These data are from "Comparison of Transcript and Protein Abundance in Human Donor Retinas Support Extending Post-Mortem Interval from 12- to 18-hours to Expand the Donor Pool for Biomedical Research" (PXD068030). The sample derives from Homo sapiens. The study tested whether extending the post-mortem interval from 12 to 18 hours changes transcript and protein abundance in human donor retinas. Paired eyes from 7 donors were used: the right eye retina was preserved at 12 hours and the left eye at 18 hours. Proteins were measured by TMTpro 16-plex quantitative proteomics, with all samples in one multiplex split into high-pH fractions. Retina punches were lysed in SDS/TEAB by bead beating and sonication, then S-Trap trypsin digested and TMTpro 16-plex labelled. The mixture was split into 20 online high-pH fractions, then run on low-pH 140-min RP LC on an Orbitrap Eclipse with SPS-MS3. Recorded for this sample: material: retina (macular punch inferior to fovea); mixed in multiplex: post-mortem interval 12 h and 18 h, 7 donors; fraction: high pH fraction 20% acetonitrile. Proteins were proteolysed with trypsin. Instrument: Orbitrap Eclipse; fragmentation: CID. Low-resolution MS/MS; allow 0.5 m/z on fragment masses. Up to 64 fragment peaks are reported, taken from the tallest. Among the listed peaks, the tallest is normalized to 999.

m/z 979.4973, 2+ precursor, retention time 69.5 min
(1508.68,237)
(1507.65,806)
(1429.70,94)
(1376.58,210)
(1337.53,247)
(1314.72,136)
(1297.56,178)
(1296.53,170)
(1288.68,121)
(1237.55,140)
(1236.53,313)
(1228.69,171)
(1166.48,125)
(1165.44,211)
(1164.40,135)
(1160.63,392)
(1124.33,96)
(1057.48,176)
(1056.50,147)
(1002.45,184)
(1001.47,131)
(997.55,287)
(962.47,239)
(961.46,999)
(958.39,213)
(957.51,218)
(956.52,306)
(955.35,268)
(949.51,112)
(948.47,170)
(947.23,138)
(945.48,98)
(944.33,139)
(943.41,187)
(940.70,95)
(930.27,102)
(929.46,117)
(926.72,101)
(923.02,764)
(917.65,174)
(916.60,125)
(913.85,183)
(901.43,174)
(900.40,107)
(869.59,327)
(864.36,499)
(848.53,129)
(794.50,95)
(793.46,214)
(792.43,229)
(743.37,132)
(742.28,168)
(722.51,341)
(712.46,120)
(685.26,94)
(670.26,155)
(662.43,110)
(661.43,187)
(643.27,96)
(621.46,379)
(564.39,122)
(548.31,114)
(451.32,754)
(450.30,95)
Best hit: [Acetyl]-AGPESDAQYQFTGIK[TMTpro]
Est. probability: 99%
Competing matches: none
Modified residues: acetylation on the N-terminus and a TMTpro tag on K15
Chemical formula: C81[13C]7H133N19[15N]2O29
Calculated monoisotopic mass: 1956.9754 Da
Protein: ATP synthase F(0) complex subunit k, mitochondrial (ATP5MK, Q96IX5)
Protein positions: 2-16
Observed mass: 1956.980 Da
Order not shown by the fragments: G2-A7
Fragment matches:
451.32 → y1
564.39 → y2
621.46 → y3
670.26 → b7
722.51 → y4
869.59 → y5
923.02 → y14 2+
943.41 → b9-H2O
961.46 → b9
962.47 → b9 iso1
997.55 → y6
1160.63 → y7
1236.53 → b11
1237.55 → b11 iso1
1288.68 → y8
1337.53 → b12
1376.58 → b13-H2O
1507.65 → b14
1508.68 → b14 iso1